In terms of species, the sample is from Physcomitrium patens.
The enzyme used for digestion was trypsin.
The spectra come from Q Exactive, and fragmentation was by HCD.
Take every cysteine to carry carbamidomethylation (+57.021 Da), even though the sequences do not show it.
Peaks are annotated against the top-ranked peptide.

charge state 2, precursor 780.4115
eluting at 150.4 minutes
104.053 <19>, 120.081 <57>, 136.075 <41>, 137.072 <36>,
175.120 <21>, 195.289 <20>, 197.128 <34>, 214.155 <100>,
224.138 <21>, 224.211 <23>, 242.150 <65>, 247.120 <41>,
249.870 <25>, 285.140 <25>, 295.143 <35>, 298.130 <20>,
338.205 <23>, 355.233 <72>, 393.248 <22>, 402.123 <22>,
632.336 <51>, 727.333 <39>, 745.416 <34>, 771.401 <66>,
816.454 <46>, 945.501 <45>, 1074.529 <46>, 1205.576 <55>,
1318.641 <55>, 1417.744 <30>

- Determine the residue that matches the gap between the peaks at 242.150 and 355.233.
  Between the peaks lies a gap of 113.083, matching leucine or isoleucine (L/I), for which the residue mass is 113.084.

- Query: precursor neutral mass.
  The m/z less the proton mass (1.00728), all multiplied by 2, is 1558.808 Da.

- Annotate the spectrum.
  104.053 (M immonium), 175.120 (y1), 214.155 (a2), 224.138 (b2-H2O), 242.150 (b2), 338.205 (b3-NH3), 355.233 (b3), 632.336 (y5), 727.333 (b6-NH3), 745.416 (y6), 771.401 (p-H2O²⁺), 816.454 (y7), 945.501 (y8), 1074.529 (y9), 1205.576 (y10), 1318.641 (y11)

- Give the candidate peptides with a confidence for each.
  1) QLLMEEALSEQIR [very strong, 99%]

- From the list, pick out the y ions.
  y1, y5, y6, y7, y8, y9, y10 and y11.

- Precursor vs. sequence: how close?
  That is an error of +3.8 ppm, since the calculated m/z is 780.4085.

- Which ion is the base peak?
  That's a2 at m/z 214.155, in other words the first 2 residues (QL), charge 1+, minus CO.

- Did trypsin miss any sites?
  No, none.